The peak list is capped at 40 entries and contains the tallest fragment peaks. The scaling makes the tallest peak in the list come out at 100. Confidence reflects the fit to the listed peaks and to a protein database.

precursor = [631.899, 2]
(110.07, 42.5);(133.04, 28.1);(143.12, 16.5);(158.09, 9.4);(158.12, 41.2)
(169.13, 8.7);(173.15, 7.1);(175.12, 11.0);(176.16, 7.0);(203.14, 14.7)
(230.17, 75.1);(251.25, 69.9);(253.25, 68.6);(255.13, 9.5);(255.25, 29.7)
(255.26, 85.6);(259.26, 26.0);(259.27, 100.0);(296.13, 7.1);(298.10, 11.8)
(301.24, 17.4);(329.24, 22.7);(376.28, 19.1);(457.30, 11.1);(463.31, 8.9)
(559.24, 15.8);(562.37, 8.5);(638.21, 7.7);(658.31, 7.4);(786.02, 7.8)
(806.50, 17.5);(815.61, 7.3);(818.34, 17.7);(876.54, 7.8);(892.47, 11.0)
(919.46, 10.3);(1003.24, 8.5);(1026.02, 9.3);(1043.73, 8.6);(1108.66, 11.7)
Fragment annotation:
cleaved tag 230.17
a1 301.24
b1 329.24
y1 376.28
b2 457.30
y2 463.31
y3 562.37
y5 806.50
Sequence: [TMT6plex]-VQPFVSK[TMT6plex], 0.90
Calculated mass: 1261.7800 Da
Backbone bonds with an ion: 5 of 6
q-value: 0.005
Neutral mass: 1261.783 Da

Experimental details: Organism of origin: Mytilus galloprovincialis. The sample: run type: fraction series; material: hemocytes; tmt mix: 5 control and 5 Vibrio splendidus infected pools; fraction: high pH fraction 7. Digestion protease: trypsin. The experiment used LTQ Orbitrap Elite as its mass spectrometer.